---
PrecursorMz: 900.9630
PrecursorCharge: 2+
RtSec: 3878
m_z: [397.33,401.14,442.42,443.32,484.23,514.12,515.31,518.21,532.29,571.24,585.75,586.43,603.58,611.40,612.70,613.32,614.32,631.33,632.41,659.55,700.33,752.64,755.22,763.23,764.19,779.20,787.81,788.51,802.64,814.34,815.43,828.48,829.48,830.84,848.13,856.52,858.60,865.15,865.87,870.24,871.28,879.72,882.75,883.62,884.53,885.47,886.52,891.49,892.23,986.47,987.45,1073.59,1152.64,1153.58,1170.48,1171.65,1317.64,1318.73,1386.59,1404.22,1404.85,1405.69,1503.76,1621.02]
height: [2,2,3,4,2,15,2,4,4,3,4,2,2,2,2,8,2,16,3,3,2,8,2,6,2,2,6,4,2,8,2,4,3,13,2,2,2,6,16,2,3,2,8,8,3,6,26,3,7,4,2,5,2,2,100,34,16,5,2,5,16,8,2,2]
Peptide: IIAVSFPSTANEENFR(+6.02) [99%]
PTMs: a heavy SILAC label on R16; Formula: C74[13C]6H123N21O26; Share of listed intensity explained: 58%; Backbone bonds with an ion: 10 of 15; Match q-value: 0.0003; Neutral mass: 1799.911 Da; Stretches of unproven order: P7-S8, N11-E12, N14-R16
Peak identities:
| m/z | ion |
|---|---|
| 442.42 | y3 |
| 571.24 | y4 |
| 814.34 | y6 |
| 885.47 | y7 |
| 986.47 | y8 |
| 1170.48 | y10 |
| 585.75 | y10++ |
| 1317.64 | y11 |
| 659.55 | y11++ |
| 1404.85 | y12 |
| 752.64 | y13++ |
| 787.81 | y14++ |
| 397.33 | b4 |
| 484.23 | b5 |
| 631.33 | b6 |
| 1152.64 | y10-H2O |
| 1386.59 | y12-H2O |
| 613.32 | b6-H2O |
| 614.32 | b6-H2O iso1 |
| 632.41 | b6 iso1 |
| 1171.65 | y10 iso1 |
| 1318.73 | y11 iso1 |
| 1405.69 | y12 iso1 |

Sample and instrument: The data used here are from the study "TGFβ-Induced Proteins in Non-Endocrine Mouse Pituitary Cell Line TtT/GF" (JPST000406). This one is from Mus musculus. The sample: strain: TtT/GF; material: cultured cells; silac mix: vehicle (light) and SB431542 TGFβ receptor I inhibitor (heavy); fraction: fraction 4. Peptides were produced with trypsin as the protease. What were the spectra measured on? LTQ Orbitrap. Fragments were measured at unit resolution, so match them within 0.5 m/z.